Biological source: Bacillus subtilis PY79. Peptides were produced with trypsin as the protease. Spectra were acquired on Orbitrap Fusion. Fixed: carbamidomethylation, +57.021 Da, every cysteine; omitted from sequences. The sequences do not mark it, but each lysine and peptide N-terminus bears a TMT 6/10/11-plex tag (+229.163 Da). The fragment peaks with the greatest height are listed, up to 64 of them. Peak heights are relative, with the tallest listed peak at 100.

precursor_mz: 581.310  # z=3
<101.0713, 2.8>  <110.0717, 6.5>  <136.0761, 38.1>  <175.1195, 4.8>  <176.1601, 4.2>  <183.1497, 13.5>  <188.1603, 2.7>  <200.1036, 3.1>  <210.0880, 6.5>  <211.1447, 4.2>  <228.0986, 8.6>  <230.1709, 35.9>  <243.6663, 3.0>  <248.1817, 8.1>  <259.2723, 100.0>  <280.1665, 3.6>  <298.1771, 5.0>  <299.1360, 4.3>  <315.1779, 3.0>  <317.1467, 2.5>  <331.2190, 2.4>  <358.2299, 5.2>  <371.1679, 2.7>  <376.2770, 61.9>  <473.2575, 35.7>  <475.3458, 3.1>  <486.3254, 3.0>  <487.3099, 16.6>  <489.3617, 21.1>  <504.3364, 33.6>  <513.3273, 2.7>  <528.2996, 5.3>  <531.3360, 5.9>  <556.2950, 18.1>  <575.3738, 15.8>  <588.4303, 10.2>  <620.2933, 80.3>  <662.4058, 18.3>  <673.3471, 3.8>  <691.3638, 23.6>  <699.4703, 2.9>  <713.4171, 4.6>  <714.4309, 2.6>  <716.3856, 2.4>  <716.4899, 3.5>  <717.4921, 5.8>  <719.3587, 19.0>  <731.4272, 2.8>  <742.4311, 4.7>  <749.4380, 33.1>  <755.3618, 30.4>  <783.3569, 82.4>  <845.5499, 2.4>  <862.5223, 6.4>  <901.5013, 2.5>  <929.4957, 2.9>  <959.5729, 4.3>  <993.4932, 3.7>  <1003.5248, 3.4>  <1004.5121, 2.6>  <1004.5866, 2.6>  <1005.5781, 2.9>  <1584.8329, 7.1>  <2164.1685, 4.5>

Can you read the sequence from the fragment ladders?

The precursor at m/z 581.310, charge 3+, has a neutral mass of 1740.908 Da.

y-ion ladder, read starting at the C-terminus, from H2O plus a proton (19.018):
y1 376.2770: +357.2592 = K(+229.16)
y2 504.3364: +128.0594 = Q
y3 575.3738: +71.0374 = A
y4 662.4058: +87.0320 = S
y5 749.4380: +87.0322 = S
y6 862.5223: +113.0843 = L/I
y7 959.5729: +97.0506 = P
The gap from the last y ion to the whole peptide (MH+) is 782.34, which corresponds to a gap (residues unknown)

b ions read from the N-terminal end; the starting point is a proton (1.007):
b1 358.2299: +357.2226 = Q with the terminal +229.16
b2 473.2575: +115.0276 = D
b3 620.2933: +147.0358 = M(+15.99)
b4 783.3569: +163.0636 = Y
b6 993.4932: +210.1363 = maybe L/I + P; order not shown

Peptide matched to the spectrum: QDM[Oxidation]YPLSSAQK, computed mass 1740.912 Da. The mass differences alone cannot distinguish L from I.

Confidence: 99%
Identified fragments:
| m/z | ion |
|---|---|
| 101.0713 | imm Q |
| 136.0761 | imm Y |
| 183.1497 | internal-PL-CO |
| 200.1036 | internal-AQ |
| 211.1447 | internal-PL |
| 230.1709 | whole tag |
| 280.1665 | internal-PLS-H2O |
| 298.1771 | internal-PLS |
| 358.2299 | b1 |
| 376.2770 | y1 |
| 473.2575 | b2 |
| 486.3254 | y2-H2O |
| 487.3099 | y2-NH3 |
| 504.3364 | y2 |
| 556.2950 | b3-CH4SO |
| 575.3738 | y3 |
| 620.2933 | b3 |
| 662.4058 | y4 |
| 719.3587 | b4-CH4SO |
| 731.4272 | y5-H2O |
| 749.4380 | y5 |
| 755.3618 | a4 |
| 783.3569 | b4 |
| 862.5223 | y6 |
| 929.4957 | b6-CH4SO |
| 959.5729 | y7 |
| 993.4932 | b6 |